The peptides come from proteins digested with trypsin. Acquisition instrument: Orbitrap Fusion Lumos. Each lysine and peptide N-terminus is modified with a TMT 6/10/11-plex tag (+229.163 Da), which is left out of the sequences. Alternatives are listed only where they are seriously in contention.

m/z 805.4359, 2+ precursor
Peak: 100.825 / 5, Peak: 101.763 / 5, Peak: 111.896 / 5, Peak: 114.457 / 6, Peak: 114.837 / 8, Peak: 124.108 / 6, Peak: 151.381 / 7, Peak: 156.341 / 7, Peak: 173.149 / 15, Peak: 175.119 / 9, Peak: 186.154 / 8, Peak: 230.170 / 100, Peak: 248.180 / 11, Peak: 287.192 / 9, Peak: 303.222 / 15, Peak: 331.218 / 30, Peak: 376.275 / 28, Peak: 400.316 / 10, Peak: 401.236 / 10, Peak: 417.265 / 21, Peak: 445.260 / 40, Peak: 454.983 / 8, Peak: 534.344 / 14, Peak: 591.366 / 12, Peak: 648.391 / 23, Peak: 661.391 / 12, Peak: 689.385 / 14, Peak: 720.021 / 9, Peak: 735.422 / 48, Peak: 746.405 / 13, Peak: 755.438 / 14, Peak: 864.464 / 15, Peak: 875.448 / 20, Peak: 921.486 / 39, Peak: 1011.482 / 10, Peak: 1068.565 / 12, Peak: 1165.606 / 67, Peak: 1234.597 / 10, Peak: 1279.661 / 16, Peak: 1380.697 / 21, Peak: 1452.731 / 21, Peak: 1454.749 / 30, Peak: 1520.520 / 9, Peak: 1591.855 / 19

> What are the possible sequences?
#1 TNPFGESGGGTK: 99%

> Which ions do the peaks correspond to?
tag ion at 230.170; a1 at 303.222; b1 at 331.218; y1 at 376.275; a2 at 417.265; b2 at 445.260; y3 at 534.344; y4 at 591.366; y5 at 648.391; a4 at 661.391; b4 at 689.385; y6 at 735.422; b5 at 746.405; y7 at 864.464; b6 at 875.448; y8 at 921.486; y9 at 1068.565; y10 at 1165.606; b11 at 1234.597; y11 at 1279.661